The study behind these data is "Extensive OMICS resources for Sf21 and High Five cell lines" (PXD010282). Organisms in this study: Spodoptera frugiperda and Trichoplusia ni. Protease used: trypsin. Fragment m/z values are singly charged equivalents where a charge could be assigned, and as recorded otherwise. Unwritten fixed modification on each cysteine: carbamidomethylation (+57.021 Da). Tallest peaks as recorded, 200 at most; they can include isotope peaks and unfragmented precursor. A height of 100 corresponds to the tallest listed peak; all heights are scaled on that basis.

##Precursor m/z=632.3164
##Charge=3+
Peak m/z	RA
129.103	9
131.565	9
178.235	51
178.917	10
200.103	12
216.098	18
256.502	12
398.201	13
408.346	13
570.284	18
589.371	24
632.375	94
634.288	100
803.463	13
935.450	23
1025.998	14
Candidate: TNQRKCFVPPNPDHGK
Probability: 0.60
Ions assigned: [(129.103, "y1-H2O"), (216.098, "b2"), (634.288, "y11^2"), (935.450, "b7")]